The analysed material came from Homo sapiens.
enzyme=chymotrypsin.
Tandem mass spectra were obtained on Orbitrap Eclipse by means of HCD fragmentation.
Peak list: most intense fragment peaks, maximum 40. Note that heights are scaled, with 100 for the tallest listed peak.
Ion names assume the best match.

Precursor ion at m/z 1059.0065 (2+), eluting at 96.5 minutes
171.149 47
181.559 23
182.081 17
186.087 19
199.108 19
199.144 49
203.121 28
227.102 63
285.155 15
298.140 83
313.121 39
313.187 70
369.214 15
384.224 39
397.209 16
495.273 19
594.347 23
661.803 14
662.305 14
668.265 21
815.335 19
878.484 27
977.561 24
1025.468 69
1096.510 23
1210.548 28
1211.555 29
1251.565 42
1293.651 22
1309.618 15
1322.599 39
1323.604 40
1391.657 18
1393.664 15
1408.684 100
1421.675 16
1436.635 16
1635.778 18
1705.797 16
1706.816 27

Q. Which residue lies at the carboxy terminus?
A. It is tyrosine (Y).

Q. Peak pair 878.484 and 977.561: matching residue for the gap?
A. Gap of 99.077 observed, consistent with residue mass 99.068 for valine (V).

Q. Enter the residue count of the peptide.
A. 19 residues in total.

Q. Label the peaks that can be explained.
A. a_2 = 171.149 | y_1 = 182.081 | b_2 = 199.144 | internal-VNA = 285.155 | internal-PEA = 298.140 | y_2 = 313.121 | b_3 = 313.187 | b_4 = 384.224 | internal-PEAV = 397.209 | internal-PIFH = 495.273 | b_8 = 878.484 | b_9 = 977.561 | b_12 = 1293.651 | b_13-NH3 = 1391.657 | b_13 = 1408.684 | b_16 = 1705.797

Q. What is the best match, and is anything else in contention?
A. VVNAPIFHVNSDDPEAVMY (confident)

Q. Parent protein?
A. 2-oxoglutarate dehydrogenase complex component E1 (OGDH, Q02218), residues 467 to 485.

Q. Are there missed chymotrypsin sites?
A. Count: 1. Location: after F7.

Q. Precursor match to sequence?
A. Error +2.3 ppm vs. calculated m/z 1059.0040.